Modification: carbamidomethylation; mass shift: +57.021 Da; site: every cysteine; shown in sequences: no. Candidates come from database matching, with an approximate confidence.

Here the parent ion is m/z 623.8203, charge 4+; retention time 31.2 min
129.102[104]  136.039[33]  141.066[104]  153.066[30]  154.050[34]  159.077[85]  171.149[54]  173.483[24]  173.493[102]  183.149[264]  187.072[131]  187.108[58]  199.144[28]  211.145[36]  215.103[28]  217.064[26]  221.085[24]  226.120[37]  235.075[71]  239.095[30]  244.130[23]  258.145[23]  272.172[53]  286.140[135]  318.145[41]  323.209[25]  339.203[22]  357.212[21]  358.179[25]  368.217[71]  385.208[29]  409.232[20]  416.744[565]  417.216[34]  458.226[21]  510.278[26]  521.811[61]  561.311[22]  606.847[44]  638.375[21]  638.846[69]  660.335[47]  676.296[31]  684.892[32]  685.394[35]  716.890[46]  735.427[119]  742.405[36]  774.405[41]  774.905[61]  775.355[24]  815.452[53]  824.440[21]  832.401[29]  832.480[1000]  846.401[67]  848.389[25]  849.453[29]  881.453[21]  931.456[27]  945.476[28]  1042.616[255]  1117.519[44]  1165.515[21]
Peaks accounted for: 272.172 y2 +PR, 409.232 y3 +H, 510.278 y4 +T, 638.375 y5 +K, 735.427 y6 +P, 368.217 y6^2, 832.480 y7 +P, 416.744 y7^2, 1042.616 y9 +PI, 521.811 y9^2, 638.846 y11^2 +SM[+15.9949], 716.890 y13^2 +GV, 774.405 y14^2 +D, 881.453 y16^2 +DV, 187.072 b2 +AD, 286.140 b3 +V, 385.208 b4 +V, 846.401 b7 +W[+31.9898]KD, 945.476 b8 +V, 1117.519 b10 +DG, 815.452 y7-NH3, 606.847 y11-CH4SO^2, 684.892 y13-CH4SO^2, 742.405 y14-CH4SO^2, 849.453 y16-CH4SO^2, 159.077 a2, 258.145 a3, 357.212 a4, 171.149 VV-CO internal, 183.149 PI-CO internal, 187.108 VS internal, 199.144 VV internal, 211.145 PI internal, 215.103 DV internal, 217.064 SM[+15.9949]-H2O internal, 235.075 SM[+15.9949] internal, 244.130 KD internal, 318.145 VW[+31.9898] internal, 323.209 PPK internal, 358.179 M[+15.9949]PI internal, 417.216 VVW[+31.9898] internal, 458.226 KDVD internal, 561.311 PPKTH internal, 685.394 y13-CH4SO^2+i, 774.905 y14^2+i
Top hit: ADVVW[+31.9898]KDVDGVSM[+15.9949]PIPPKTHPR
How sure: 90%
Alternatives: none found
Modifications: dioxidation on W5 and oxidation on M13; Elemental formula: C110H174N30O34S; Calculated monoisotopic mass: 2491.2529 Da; Order not shown by the fragments: A1-D2, W5-K6, S12-M13, P14-I15, P21-R22

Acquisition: Proteins were proteolysed with trypsin. Instrument = Orbitrap Fusion; fragmentation = HCD.